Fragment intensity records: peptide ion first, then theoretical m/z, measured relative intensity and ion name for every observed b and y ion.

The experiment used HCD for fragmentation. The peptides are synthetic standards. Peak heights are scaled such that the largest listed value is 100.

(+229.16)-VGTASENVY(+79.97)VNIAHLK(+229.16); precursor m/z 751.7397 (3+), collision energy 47
- 313.713 14% y3^2
- 329.239 22% b1
- 349.232 4% y4^2
- 376.276 100% y1
- 386.260 14% b2
- 487.308 30% b3
- 489.360 82% y2
- 512.329 2% y7^2
- 558.345 44% b4
- 626.419 32% y3
- 645.377 34% b5
- 697.456 22% y4
- 774.419 54% b6
- 810.540 4% y5
- 888.462 80% b7
- 924.583 5% y6
- 987.531 16% b8
- 1023.651 2% y7
- 1230.561 4% b9

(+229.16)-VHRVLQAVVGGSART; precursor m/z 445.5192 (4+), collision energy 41
- 120.066 2% y1
- 217.622 1% y4^2
- 276.167 2% y2
- 278.855 1% b5^3
- 311.703 8% b3^2
- 321.541 4% b6^3
- 329.239 3% b1
- 347.204 7% y3
- 361.237 6% b4^2
- 417.779 21% b5^2
- 434.236 6% y4
- 466.298 1% b2
- 481.809 100% b6^2
- 491.257 10% y5
- 517.327 59% b7^2
- 548.279 53% y6
- 566.861 10% b8^2
- 647.347 18% y7
- 834.551 2% b5
- 962.610 3% b6
- 1033.647 2% b7

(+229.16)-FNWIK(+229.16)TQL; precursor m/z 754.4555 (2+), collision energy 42
- 132.102 1% y1
- 260.160 2% y2
- 361.208 1% y3
- 377.239 65% b1
- 491.282 100% b2
- 574.355 25% b5^2
- 624.879 11% b6^2
- 677.361 86% b3
- 688.908 5% b7^2
- 718.466 55% y4
- 790.445 45% b4
- 831.550 17% y5
- 1017.629 8% y6
- 1131.672 8% y7

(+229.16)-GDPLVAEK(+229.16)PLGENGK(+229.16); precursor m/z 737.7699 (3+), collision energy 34
- 287.192 5% b1
- 376.276 6% y1
- 402.219 100% b2
- 433.297 8% y2
- 472.274 5% y7^2
- 499.271 3% b3
- 547.340 11% y3
- 612.355 12% b4
- 634.884 38% b8^2
- 650.903 19% y8^2
- 676.383 5% y4
- 683.411 8% b9^2
- 711.424 14% b5
- 715.424 8% y9^2
- 733.404 19% y5
- 739.953 8% b10^2
- 750.943 14% y10^2
- 768.464 5% b11^2
- 782.461 8% b6
- 800.477 5% y11^2
- 832.985 3% b12^2
- 846.488 3% y6
- 857.019 3% y12^2
- 890.006 3% b13^2
- 905.546 42% y13^2
- 911.504 8% b7
- 943.541 34% y7

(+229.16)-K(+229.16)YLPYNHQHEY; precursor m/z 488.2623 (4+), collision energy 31
- 182.081 16% y1
- 294.218 4% b1^2
- 311.124 1% y2
- 357.154 5% y5^2
- 375.749 25% b2^2
- 414.175 1% y6^2
- 432.291 100% b3^2
- 448.183 8% y3
- 458.936 11% b7^3
- 480.818 6% b4^2
- 501.622 22% b8^3
- 547.308 17% b9^3
- 562.349 25% b5^2
- 576.241 4% y4
- 587.428 1% b1
- 590.323 12% b10^3
- 619.371 54% b6^2
- 687.900 28% b7^2
- 713.300 8% y5
- 750.491 2% b2
- 751.930 24% b8^2
- 827.343 5% y6
- 863.576 9% b3
- 990.406 1% y7
- 1087.459 3% y8
- 1123.692 1% b5
- 1237.734 5% b6

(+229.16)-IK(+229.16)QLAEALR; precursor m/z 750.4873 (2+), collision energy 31
- 175.119 100% y1
- 288.203 7% y2
- 343.254 23% b1
- 359.240 64% y3
- 471.331 18% b4^2
- 488.283 7% y4
- 506.850 19% b5^2
- 559.320 10% y5
- 571.371 73% b6^2
- 579.364 14% y8^2
- 606.889 86% b7^2
- 663.431 49% b8^2
- 700.512 16% b2

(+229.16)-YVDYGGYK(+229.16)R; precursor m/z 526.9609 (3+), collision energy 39
- 175.119 13% y1
- 266.692 1% y2^2
- 376.734 2% y4^2
- 393.234 12% b1
- 405.245 3% y5^2
- 486.777 100% y6^2
- 492.302 7% b2
- 544.290 4% y7^2
- 593.825 8% y8^2
- 607.329 60% b3
- 702.882 10% b8^2
- 770.392 2% b4
- 809.483 2% y5
- 827.414 2% b5
- 884.435 4% b6
- 972.546 2% y6
- 1047.499 1% b7
- 1087.573 2% y7

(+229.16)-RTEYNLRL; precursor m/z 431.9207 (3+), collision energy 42
- 132.102 6% y1
- 193.639 16% b1^2
- 244.163 6% b2^2
- 288.203 39% y2
- 308.684 45% b3^2
- 386.271 4% b1
- 390.216 16% b4^2
- 401.287 19% y3
- 447.238 100% b5^2
- 487.319 6% b2
- 503.780 17% b6^2
- 515.330 28% y4
- 616.362 5% b3
- 678.393 15% y5
- 779.425 4% b4
- 807.436 7% y6
- 893.468 12% b5
- 908.484 6% y7

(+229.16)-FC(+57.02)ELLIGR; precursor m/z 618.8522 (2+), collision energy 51
- 175.119 53% y1
- 232.140 18% y2
- 345.224 9% y3
- 377.239 34% b1
- 458.309 7% y4
- 537.269 51% b2
- 571.393 11% y5
- 666.312 100% b3
- 700.435 3% y6
- 779.396 19% b4
- 860.466 2% y7
- 892.480 2% b5

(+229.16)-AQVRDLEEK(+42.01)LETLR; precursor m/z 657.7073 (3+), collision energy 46
- 175.119 100% y1
- 288.203 14% y2
- 301.207 30% b1
- 342.721 7% b4^2
- 389.251 29% y3
- 400.235 23% b5^2
- 429.266 63% b2
- 456.777 3% b6^2
- 518.293 16% y4
- 521.298 15% b7^2
- 528.334 20% b3
- 585.819 26% b8^2
- 586.830 6% y9^2
- 631.377 17% y5
- 644.343 2% y10^2
- 670.872 21% b9^2
- 727.414 5% b10^2
- 791.936 3% b11^2
- 799.462 3% b5
- 801.483 14% y6
- 930.525 9% y7
- 1041.589 5% b7
- 1059.568 7% y8
- 1170.632 9% b8
- 1172.652 9% y9
- 1287.679 3% y10

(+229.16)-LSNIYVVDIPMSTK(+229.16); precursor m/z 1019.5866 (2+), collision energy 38
- 343.254 33% b1
- 376.276 43% y1
- 430.286 22% b2
- 477.323 16% y2
- 544.329 55% b3
- 564.355 23% y3
- 657.413 46% b4
- 792.449 100% y5
- 820.477 56% b5
- 905.533 31% y6
- 919.545 31% b6
- 1018.613 11% b7
- 1020.560 11% y7
- 1119.628 12% y8
- 1133.640 48% b8
- 1218.697 7% y9
- 1246.724 10% b9
- 1381.760 5% y10

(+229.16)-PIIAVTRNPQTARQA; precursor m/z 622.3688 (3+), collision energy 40
- 218.114 11% y2
- 327.223 9% b1
- 374.215 14% y3
- 386.209 7% y7^2
- 440.307 76% b2
- 445.252 11% y4
- 490.826 51% b7^2
- 546.299 22% y5
- 547.848 38% b8^2
- 553.391 73% b3
- 621.339 12% y11^2
- 624.428 100% b4
- 656.858 13% y12^2
- 660.404 26% b10^2
- 674.358 19% y6
- 710.927 20% b11^2
- 713.400 27% y13^2
- 723.497 35% b5
- 746.446 30% b12^2
- 769.942 19% y14^2
- 771.411 84% y7
- 885.454 29% y8